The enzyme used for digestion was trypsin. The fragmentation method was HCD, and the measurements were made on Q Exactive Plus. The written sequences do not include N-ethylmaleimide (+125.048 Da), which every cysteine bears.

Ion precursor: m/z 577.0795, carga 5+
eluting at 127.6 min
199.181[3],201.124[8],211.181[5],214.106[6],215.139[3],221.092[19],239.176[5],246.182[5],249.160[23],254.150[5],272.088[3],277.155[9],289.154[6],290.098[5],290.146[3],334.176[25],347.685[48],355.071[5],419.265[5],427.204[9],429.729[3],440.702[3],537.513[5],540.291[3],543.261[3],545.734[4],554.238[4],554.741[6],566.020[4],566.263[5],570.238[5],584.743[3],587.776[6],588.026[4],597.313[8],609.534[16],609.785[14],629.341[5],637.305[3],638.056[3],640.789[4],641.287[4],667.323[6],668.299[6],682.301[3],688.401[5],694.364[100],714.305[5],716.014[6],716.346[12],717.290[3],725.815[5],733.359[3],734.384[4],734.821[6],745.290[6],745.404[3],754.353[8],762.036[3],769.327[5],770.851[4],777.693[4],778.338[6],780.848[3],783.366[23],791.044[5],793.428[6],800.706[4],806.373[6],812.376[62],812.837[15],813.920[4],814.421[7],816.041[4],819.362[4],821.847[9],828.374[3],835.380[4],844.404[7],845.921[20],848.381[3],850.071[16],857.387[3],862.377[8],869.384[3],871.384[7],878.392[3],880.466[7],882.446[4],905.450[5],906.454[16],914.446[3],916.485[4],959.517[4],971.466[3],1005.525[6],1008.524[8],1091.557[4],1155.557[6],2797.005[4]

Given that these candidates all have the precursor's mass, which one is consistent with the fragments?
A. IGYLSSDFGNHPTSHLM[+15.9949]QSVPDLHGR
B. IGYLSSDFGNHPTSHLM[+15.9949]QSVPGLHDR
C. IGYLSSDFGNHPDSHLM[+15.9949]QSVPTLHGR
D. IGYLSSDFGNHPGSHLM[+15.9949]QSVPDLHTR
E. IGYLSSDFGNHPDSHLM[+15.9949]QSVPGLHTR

B - IGYLSSDFGNHPTSHLM[+15.9949]QSVPGLHDR. b and y ion matches: 17 for A, 20 for B, 10 for C, 10 for D and 9 for E.

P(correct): 99%
Peak assignments: 201.124: internal LS | 214.106: y3²⁺ | 221.092: internal GY | 249.160: internal YL-CO | 254.150: internal VPG | 272.088: internal SSD-H2O | 277.155: internal YL | 290.098: internal SSD | 290.146: y2 | 334.176: b3 | 347.685: y6²⁺ | 427.204: y3 | 540.291: y4 | 597.313: y5 | 694.364: y6 | 716.014: y19³⁺ | 716.346: y19³⁺ iso1 | 754.353: y20³⁺ | 783.366: y21³⁺ | 793.428: y7 | 812.376: y22³⁺ | 813.920: y15-CH4SO²⁺ | 814.421: y15-CH4SO²⁺ iso1 | 845.921: y15²⁺ | 850.071: y23³⁺ | 880.466: y8 | 882.446: y16-CH4SO²⁺ | 905.450: y16-H2O²⁺ | 914.446: y16²⁺ | 971.466: y17²⁺ | 1008.524: y9 | 1091.557: y10-CH4SO | 1155.557: y10